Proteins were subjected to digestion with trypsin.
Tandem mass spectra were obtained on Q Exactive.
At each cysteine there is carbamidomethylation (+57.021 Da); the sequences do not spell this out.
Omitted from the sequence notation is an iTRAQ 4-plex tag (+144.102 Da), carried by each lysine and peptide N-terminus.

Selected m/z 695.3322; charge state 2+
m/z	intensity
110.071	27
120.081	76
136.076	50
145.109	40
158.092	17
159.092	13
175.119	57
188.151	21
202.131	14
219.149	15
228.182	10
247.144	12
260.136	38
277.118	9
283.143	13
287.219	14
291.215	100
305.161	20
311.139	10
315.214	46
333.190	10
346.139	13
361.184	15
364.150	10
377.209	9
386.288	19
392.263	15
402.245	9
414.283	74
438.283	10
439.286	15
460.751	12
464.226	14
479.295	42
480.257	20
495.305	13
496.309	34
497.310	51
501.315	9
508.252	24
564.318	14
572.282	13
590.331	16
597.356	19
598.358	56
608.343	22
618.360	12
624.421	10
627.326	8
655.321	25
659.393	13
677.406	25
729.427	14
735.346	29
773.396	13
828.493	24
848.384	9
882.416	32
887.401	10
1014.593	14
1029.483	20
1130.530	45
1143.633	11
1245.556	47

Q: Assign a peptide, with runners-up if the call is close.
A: DTFFYSYFR (0.99)

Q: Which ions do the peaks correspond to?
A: {"120.081": "immonium F", "136.076": "immonium Y", "145.109": "cleaved tag", "158.092": "y1-NH3", "175.119": "y1", "260.136": "b1", "305.161": "y2-NH3", "333.190": "a2", "361.184": "b2", "480.257": "a3", "508.252": "b3", "572.282": "y4", "627.326": "a4", "655.321": "b4", "735.346": "y5", "882.416": "y6", "887.401": "b6-H2O", "1029.483": "y7", "1130.530": "y8"}

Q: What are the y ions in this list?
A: y1, y4, y5, y6, y7 and y8.

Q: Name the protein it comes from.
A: Leucine-rich repeat-containing protein 43 (Lrrc43, Q3V0L5), residues 119 to 127.

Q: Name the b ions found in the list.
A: b1, b2, b3 and b4.